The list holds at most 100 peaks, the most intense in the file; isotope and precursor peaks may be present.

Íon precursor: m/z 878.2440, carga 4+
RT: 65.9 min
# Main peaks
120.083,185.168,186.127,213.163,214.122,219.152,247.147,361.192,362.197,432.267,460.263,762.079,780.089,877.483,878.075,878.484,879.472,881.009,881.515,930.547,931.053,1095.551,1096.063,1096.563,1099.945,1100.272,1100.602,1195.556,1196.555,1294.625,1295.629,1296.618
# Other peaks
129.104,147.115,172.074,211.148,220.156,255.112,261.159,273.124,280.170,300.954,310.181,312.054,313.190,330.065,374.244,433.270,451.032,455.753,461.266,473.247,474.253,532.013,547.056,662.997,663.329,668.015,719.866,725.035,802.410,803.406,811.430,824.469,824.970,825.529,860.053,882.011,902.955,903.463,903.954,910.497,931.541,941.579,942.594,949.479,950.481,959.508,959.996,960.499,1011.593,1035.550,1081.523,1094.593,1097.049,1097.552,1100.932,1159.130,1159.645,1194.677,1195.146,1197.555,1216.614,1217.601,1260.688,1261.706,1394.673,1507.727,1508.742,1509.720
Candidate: IVPLKDIEDVADDNLVIIESGHLGEPILQLNK, probability 99%
Elemental formula: C157H261N39O51
Mass error: +12.5 ppm
Organism: Brochothrix thermosphacta
Observed mass: 3508.947 Da
Stretches of unproven order: I1-V2, P3-V10, D12-L15, I18-L23, G24-E25, P26-Q29
Fragment assignments: 147.115 -> y1, 261.159 -> y2, 374.244 -> y3, 825.529 -> y7, 1011.593 -> y9, 824.469 -> y15^2+, 881.009 -> y16^2+, 930.547 -> y17^2+, 1159.130 -> y21^2+, 1194.677 -> y22^2+, 1099.945 -> y30^3+, 213.163 -> b2, 129.104 -> y1-H2O, 185.168 -> a2, 824.970 -> y15^2+ iso1, 881.515 -> y16^2+ iso1, 882.011 -> y16^2+ iso2, 931.053 -> y17^2+ iso1, 1100.272 -> y30^3+ iso1, 1100.602 -> y30^3+ iso2, 1100.932 -> y30^3+ iso3
Probably mixed in: FVNVVDMFSLEYYK/2 at m/z 877.44, with 247.147 -> b2, 310.181 -> y2, 361.192 -> b3, 460.263 -> b4, 473.247 -> y3, 802.410 -> y6, 949.479 -> y7, 1195.556 -> y9, 1294.625 -> y10, 1507.727 -> y12

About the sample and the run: The protease here was trypsin. Acquisition details: instrument Q Exactive HF-X, fragmentation HCD.